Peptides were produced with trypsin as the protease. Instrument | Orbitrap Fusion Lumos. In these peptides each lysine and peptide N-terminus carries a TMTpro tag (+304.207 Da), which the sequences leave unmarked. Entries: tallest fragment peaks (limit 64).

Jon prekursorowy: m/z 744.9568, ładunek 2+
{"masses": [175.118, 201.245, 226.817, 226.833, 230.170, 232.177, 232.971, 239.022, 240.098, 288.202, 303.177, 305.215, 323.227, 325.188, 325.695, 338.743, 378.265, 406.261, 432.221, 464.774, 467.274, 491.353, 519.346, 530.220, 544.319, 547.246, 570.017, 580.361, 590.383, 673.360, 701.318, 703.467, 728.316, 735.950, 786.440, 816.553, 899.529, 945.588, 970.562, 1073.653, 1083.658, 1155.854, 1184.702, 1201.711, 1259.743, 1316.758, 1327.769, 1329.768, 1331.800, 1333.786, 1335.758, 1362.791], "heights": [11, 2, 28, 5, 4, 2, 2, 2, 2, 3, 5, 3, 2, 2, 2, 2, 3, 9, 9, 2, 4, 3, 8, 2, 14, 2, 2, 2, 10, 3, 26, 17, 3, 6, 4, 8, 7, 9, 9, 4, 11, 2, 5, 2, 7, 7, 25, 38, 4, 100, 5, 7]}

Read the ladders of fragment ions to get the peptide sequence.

Precursor (2+) at m/z 744.9568: neutral mass 1487.899 Da.

The y series goes from the C-terminus, and its starting value is water plus a proton (19.018):
y1 175.118: +156.100 = R
y2 288.202: +113.084 = L/I
y4 544.319: +256.117 = possibly Q + Q
y5 673.360: +129.041 = E
y6 786.440: +113.080 = L/I
y7 899.529: +113.089 = L/I
y8 970.562: +71.033 = A
y9 1083.658: +113.096 = L/I
Between the last y ion and the whole peptide (MH+): 405.25 = T with the terminal +304.21

Reading the b ions from the N-terminus, with a proton (1.007) as the start:
b1 406.261: +405.254 = T with the terminal +304.21
b2 519.346: +113.085 = L/I
b3 590.383: +71.037 = A
b4 703.467: +113.084 = L/I
b5 816.553: +113.086 = L/I
b6 945.588: +129.035 = E
b7 1073.653: +128.065 = Q
b8 1201.711: +128.058 = Q
Whole peptide (MH+, less water) minus the last b ion: 269.18 = a gap, perhaps L/I + R

So the match is TLALLEQQLR, and its mass works out to 1487.900 Da. These steps cannot tell L from I.

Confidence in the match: 0.99
Explained peaks: 175.118 = y1 | 288.202 = y2 | 544.319 = y4 | 673.360 = y5 | 786.440 = y6 | 899.529 = y7 | 970.562 = y8 | 1083.658 = y9 | 406.261 = b1 | 519.346 = b2 | 590.383 = b3 | 703.467 = b4 | 816.553 = b5 | 945.588 = b6 | 1073.653 = b7 | 1201.711 = b8 | 378.265 = a1 | 491.353 = a2 | 735.950 = precursor-H2O^2+ | 305.215 = whole tag